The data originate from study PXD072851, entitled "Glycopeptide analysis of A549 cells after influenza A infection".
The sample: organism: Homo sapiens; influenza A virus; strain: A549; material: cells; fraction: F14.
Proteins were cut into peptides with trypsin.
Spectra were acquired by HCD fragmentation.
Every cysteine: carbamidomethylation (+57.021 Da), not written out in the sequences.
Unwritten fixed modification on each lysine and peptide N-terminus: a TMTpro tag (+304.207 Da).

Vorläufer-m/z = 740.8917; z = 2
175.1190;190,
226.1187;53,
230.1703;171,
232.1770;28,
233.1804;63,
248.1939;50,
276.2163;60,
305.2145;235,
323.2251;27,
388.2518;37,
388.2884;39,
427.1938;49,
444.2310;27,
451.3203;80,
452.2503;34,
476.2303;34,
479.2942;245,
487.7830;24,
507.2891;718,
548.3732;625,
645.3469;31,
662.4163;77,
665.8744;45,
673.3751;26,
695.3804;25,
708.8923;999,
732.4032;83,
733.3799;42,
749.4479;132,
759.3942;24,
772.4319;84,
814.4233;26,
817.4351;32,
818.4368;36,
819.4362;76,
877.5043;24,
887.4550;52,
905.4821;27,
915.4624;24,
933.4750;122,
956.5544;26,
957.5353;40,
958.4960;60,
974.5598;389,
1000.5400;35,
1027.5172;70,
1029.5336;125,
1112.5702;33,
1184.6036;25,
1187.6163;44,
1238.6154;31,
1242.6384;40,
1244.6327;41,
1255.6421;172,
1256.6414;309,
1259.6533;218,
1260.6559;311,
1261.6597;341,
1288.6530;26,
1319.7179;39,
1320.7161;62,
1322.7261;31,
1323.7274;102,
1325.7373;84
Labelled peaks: 175.1190 (y1 +R); 772.4319 (y6); 958.4960 (y8 +GE); 1029.5336 (y9 +A); 452.2503 (b1 +M[Oxidation]); 759.3942 (b5-CH4SO); 887.4550 (b6-CH4SO); 1000.5400 (b7-CH4SO); 1288.6530 (b9-H2O); 708.8923 (prec-CH4SO^2); 305.2145 (cleaved tag)
Leading candidate: M[Oxidation]AGENQLLER
Match confidence: moderate, 65%
Other candidates: none of these (very low, 35%)